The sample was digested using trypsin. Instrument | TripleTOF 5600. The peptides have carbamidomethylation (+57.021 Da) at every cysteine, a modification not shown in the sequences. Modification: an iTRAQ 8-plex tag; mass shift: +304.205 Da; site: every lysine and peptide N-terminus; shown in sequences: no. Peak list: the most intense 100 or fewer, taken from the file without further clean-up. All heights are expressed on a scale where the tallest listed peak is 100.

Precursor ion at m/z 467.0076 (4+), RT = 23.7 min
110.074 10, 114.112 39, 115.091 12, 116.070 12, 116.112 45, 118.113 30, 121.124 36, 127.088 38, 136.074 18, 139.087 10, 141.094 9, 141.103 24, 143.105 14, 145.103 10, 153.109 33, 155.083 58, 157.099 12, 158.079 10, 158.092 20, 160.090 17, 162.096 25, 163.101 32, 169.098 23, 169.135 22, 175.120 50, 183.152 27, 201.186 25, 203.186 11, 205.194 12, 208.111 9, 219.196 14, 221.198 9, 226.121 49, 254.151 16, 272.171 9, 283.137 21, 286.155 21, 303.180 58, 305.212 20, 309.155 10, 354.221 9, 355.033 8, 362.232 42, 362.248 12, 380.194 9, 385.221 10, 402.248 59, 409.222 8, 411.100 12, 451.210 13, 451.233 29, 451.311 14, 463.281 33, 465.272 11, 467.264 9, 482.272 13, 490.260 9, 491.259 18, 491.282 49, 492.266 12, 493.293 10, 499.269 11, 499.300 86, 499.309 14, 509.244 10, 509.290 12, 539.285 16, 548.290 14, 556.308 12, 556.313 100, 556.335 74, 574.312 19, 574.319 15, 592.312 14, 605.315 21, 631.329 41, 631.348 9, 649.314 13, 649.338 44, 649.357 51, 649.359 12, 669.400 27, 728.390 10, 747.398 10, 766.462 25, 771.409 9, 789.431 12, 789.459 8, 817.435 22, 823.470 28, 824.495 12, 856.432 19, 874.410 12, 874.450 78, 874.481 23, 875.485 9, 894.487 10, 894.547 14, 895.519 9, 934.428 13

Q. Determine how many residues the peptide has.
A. A total of 18 residues.

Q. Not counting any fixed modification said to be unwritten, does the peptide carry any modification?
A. No reportable modification.

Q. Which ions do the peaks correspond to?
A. 175.120 is y1 +R, 303.180 is y3 +GA, 402.248 is y4 +V, 499.300 is y5 +P, 556.313 is y6 +G, 669.400 is y7 +I, 766.462 is y8 +P, 823.470 is y9 +G, 362.232 is b1 +G, 491.282 is b2 +E, 592.312 is b3 +T, 649.338 is b4 +G, 817.435 is b6 +PA, 874.450 is b7 +G, 158.092 is y1-NH3, 286.155 is y3-NH3, 385.221 is y4-NH3, 482.272 is y5-NH3, 539.285 is y6-NH3, 574.312 is b3-H2O, 631.329 is b4-H2O, 728.390 is b5-H2O, 856.432 is b7-H2O, 463.281 is a2, 127.088 is GP-CO internal, 141.103 is PA-CO internal, 155.083 is GP internal, 169.098 is PA internal, 226.121 is GPA internal, 254.151 is GPV internal, 451.233 is PAGPAG internal, 305.212 is whole tag, 114.112 is reporter ion, 116.112 is reporter ion, 118.113 is reporter ion

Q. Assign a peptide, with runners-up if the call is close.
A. GETGPAGPAGPIGPVGAR
Estimated confidence: high, 99%

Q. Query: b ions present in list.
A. b1, b2, b3, b4, b6 and b7.

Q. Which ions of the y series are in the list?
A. y1, y3, y4, y5, y6, y7, y8 and y9.